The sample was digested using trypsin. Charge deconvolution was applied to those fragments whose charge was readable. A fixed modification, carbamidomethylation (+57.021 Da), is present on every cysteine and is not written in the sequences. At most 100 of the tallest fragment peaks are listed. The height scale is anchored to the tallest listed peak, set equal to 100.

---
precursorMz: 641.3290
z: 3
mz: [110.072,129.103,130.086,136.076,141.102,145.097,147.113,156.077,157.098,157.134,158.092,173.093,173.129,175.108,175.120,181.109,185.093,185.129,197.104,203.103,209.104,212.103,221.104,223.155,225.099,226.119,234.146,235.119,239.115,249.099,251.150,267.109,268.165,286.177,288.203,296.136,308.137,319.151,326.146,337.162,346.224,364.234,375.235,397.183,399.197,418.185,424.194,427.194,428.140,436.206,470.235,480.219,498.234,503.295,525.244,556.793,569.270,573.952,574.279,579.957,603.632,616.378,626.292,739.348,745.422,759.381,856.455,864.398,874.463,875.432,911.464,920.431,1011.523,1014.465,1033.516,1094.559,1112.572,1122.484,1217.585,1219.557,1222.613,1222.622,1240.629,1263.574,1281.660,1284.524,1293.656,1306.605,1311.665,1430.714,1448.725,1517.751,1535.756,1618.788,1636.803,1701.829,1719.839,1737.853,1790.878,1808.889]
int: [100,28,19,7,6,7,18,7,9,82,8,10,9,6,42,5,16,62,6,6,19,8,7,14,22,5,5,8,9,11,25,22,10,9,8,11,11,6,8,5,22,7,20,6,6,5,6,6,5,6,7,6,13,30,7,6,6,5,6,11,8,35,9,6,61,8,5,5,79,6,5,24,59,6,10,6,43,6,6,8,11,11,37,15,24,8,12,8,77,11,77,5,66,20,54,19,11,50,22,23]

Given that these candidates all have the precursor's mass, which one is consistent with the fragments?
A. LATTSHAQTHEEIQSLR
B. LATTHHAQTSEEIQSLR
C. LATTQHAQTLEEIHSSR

Option A, LATTSHAQTHEEIQSLR. Tally of matched b and y ions: 21 for A, 14 for B and 7 for C.

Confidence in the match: 99%
Labelled peaks: 175.120 -> y1; 288.203 -> y2; 375.235 -> y3; 503.295 -> y4; 616.378 -> y5; 745.422 -> y6; 874.463 -> y7; 1011.523 -> y8; 1112.572 -> y9; 556.793 -> y9²⁺; 1240.629 -> y10; 1311.665 -> y11; 1448.725 -> y12; 1535.756 -> y13; 1636.803 -> y14; 1737.853 -> y15; 579.957 -> y15³⁺; 1808.889 -> y16; 603.632 -> y16³⁺; 185.129 -> b2; 286.177 -> b3; 911.464 -> b9; 1306.605 -> b12; 158.092 -> y1-NH3; 856.455 -> y7-H2O; 1094.559 -> y9-H2O; 1222.622 -> y10-H2O; 1293.656 -> y11-H2O; 1430.714 -> y12-H2O; 1517.751 -> y13-H2O; 759.381 -> y13-H2O²⁺; 1618.788 -> y14-H2O; 1719.839 -> y15-H2O; 1790.878 -> y16-H2O; 268.165 -> b3-H2O; 157.134 -> a2; 145.097 -> internal AT-CO; 173.093 -> internal AT; 175.108 -> internal TT-CO; 181.109 -> internal HA-CO; 185.093 -> internal TT-H2O; 197.104 -> internal SH-CO; 203.103 -> internal TT; 209.104 -> internal HA; 221.104 -> internal TH-H2O; 225.099 -> internal SH; 239.115 -> internal TH; 249.099 -> internal HE-H2O; 267.109 -> internal HE; 296.136 -> internal SHA; 308.137 -> internal TSH-H2O; 326.146 -> internal TSH; 337.162 -> internal HAQ; 397.183 -> internal TSHA; 424.194 -> internal SHAQ; 427.194 -> internal TTSH; 110.072 -> immonium H